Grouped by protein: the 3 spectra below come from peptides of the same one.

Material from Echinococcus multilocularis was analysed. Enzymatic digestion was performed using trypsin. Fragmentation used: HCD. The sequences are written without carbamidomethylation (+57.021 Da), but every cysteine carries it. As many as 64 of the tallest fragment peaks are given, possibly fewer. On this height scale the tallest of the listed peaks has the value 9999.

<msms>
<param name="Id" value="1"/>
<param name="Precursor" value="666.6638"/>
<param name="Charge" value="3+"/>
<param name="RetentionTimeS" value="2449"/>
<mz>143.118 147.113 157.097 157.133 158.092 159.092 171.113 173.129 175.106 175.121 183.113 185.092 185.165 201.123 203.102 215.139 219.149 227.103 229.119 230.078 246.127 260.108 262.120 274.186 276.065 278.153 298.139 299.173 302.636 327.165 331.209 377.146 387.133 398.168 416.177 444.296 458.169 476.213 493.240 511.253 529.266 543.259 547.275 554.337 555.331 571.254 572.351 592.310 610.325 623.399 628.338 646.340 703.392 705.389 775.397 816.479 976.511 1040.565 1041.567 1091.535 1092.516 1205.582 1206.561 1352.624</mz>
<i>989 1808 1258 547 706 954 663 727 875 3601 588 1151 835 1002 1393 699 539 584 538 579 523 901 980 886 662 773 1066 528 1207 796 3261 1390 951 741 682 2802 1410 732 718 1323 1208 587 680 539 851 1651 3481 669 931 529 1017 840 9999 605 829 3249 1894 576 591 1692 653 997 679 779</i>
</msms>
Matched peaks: {"y1+ +R": 175.12, "y2+ +V": 274.19, "y3+ +G": 331.21, "y4+ +L": 444.30, "y5+ +Q": 572.35, "y6+ +M": 703.39, "y7+ +I": 816.48, "y8+ +C": 976.51, "y9+ +D": 1091.54, "y10+ +N": 1205.58, "y11+ +F": 1352.62, "b2+ +TT": 203.10, "b6+": 547.28, "b7+ +V": 646.34, "y1-NH3+": 158.09, "y5-NH3+": 555.33, "b2-H2O+": 185.09, "b5-H2O+": 416.18, "b6-H2O+": 529.27, "b7-H2O+": 628.34, "b8-H2O+": 775.40, "a2+": 175.11, "int LG-CO": 143.12, "int GV": 157.10, "int LG": 171.11, "int SI-CO": 173.13, "int SI-H2O": 183.11, "int SI": 201.12, "int ND": 230.08, "int MQ": 260.11, "int FN": 262.12, "int DC": 276.07, "int QLG": 299.17, "int FND": 377.15, "int VFND": 476.21}
Assignment: TTSGSIVFNDCIMQLGVR - 99%

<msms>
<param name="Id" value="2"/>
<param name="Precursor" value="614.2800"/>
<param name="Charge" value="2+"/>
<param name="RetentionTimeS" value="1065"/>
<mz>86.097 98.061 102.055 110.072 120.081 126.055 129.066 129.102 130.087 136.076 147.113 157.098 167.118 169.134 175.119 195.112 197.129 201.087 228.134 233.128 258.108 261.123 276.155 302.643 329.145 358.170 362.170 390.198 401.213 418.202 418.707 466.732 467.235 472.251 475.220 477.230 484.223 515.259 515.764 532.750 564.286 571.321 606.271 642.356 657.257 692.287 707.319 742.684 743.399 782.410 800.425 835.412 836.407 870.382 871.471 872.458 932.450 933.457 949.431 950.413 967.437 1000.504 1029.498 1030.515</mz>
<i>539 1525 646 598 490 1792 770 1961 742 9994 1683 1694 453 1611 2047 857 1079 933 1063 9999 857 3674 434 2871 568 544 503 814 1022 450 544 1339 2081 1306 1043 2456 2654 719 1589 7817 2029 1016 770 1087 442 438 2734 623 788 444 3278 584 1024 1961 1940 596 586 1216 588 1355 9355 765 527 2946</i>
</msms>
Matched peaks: {"y1+ +K": 147.11, "y2+ +E": 276.16, "y3+ +N": 390.20, "y4+ +S": 477.23, "y5+ +E": 606.27, "y6+ +T": 707.32, "y7+ +Y": 870.38, "y8+ +P": 967.44, "y8++": 484.22, "y9++ +P": 532.75, "b2+ +YP": 261.12, "y1-H2O+": 129.10, "y1-NH3+": 130.09, "y8-H2O+": 949.43, "y8-NH3+": 950.41, "y8-H2O++": 475.22, "a2+": 233.13, "int PP-CO": 167.12, "int PP": 195.11, "int PYT": 362.17, "int PYTESN": 692.29, "E immonium": 102.06, "Y immonium": 136.08}
Assignment: YPPYTESNEK - 99%
Probably mixed in: VGAEAGTAVAPER [z=2] - b2+ 157.10, y1+ 175.12, b3+ 228.13, y3+ 401.21, y4+ 472.25, y5+ 571.32, y6+ 642.36, y7+ 743.40, y8+ 800.43, y10+ 1000.50

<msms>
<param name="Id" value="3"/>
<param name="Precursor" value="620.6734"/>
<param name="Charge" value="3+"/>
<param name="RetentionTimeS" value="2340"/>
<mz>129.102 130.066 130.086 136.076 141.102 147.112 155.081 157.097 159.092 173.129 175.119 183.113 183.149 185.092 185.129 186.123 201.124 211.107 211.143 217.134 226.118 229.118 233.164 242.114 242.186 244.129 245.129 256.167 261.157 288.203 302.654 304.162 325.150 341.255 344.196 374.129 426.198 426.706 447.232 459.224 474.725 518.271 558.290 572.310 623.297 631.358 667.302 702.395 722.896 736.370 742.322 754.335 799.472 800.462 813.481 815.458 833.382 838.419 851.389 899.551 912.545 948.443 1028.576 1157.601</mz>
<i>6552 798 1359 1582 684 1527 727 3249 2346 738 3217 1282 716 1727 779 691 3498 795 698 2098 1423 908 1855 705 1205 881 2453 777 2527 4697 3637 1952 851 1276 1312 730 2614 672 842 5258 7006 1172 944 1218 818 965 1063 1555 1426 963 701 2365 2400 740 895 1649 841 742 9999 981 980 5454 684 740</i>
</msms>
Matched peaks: {"y1+ +R": 175.12, "y2+ +E": 304.16, "y5+ +SFE": 667.30, "y6+ +S": 754.34, "y7+ +P": 851.39, "y7++": 426.20, "y8+ +P": 948.44, "y8++": 474.73, "b2+ +LK": 242.19, "b3+ +V": 341.26, "b7+": 799.47, "b8+ +I": 912.55, "y5-H2O++": 325.15, "y7-H2O+": 833.38, "b4-NH3++": 211.14, "int VPF": 344.20, "int PFVD": 459.22, "int PFVDI": 572.31}
Assignment: LKVPFVDIPPSSFEER - 90%

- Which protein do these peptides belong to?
  Aldehyde dehydrogenase (A0A068Y8L2).

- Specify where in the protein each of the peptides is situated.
  LKVPFVDIPPSSFEER (7-22), TTSGSIVFNDCIMQLGVR (380-397), YPPYTESNEK (442-451).

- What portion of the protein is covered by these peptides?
  44 of 467 residues covered (9%).